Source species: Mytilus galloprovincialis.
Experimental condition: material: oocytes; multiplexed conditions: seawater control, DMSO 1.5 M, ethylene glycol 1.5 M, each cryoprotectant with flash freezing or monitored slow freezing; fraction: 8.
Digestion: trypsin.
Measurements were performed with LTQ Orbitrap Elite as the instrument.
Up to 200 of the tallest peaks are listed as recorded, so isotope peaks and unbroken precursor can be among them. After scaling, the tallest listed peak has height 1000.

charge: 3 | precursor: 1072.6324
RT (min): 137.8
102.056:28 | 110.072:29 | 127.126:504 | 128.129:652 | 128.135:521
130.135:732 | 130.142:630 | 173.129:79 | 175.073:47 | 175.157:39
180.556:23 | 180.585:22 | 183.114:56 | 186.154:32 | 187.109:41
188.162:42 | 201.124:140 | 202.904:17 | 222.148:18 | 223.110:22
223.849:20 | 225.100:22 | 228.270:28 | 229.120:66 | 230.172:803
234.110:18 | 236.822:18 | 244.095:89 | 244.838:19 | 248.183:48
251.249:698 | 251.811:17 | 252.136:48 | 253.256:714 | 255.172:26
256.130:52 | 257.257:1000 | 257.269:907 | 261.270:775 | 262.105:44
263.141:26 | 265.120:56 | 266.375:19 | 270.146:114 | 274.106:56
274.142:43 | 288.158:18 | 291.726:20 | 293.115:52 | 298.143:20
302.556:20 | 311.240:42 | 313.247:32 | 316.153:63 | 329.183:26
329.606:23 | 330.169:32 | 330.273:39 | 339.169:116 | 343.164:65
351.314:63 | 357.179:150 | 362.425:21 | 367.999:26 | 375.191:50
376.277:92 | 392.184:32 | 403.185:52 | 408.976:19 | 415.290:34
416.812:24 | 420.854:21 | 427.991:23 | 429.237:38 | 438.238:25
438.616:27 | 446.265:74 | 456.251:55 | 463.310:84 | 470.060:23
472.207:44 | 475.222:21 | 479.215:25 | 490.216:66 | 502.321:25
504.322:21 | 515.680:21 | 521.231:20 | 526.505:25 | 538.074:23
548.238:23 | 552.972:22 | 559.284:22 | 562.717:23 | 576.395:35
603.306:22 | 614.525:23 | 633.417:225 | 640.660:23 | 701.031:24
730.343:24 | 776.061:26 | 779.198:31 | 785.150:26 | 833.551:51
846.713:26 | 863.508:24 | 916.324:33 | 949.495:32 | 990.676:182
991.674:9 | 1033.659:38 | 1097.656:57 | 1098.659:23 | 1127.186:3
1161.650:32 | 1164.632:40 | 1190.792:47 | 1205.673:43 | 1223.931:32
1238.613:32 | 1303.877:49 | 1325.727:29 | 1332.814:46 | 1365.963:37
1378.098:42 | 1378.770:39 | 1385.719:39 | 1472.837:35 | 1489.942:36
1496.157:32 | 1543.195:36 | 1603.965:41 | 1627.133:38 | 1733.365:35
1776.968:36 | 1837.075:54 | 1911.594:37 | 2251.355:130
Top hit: LSSSVEYVVGK[TMT6plex]SFNGELTVK[TMT6plex]GLSK[TMT6plex]
Conf.: firm, 99%
Calculated monoisotopic mass: 3214.8422 Da; Mass error: +10.3 ppm; Share of listed intensity explained: 40%; Bond coverage: 12 of 23; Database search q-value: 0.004; Neutral mass: 3214.875 Da; Order not fixed by the main ion series: L1-S2, V5-E6, Y7-N14, G15-E16, T18-V19
Interpreted peaks: y1 376.277, y2 463.310, y3 576.395, y4 633.417, y5 990.676, y7 1190.792, y8 1303.877, y10 1489.942, b2 201.124, b3 288.158, b4 375.191, b6 603.306, b2-H2O 183.114, b3-H2O 270.146, b4-H2O 357.179, b5-H2O 456.251, a2 173.129, E immonium 102.056, whole tag 230.172, reporter ion 127.126, reporter ion 128.129, reporter ion 128.135, reporter ion 130.135, reporter ion 130.142, y5 M+1 991.674